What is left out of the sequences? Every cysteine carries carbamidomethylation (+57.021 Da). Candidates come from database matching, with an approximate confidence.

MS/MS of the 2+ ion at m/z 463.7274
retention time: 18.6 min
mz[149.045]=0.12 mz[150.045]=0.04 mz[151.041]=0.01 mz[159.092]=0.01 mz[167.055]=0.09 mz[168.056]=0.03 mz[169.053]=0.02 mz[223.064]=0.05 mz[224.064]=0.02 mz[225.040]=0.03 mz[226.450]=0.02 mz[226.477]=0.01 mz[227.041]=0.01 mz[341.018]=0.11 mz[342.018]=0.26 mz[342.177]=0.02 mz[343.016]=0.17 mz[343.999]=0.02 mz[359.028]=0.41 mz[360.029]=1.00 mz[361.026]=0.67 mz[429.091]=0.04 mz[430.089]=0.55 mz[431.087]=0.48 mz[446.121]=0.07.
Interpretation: WGPADAPGR - about even
Measured neutral mass: 925.440 Da
Labelled peaks:
m/z 342.18: y7(2+)
m/z 159.09: imm. W

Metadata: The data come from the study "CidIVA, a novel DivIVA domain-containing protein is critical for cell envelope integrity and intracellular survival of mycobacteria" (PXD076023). Sample details: organism: Mycobacterium smegmatis; material: cell lysate immunoprecipitate; treatment: anti-FLAG pull-down; time: 12 h growth. Protease used: trypsin. Fragmentation: HCD; instrument: orbitrap.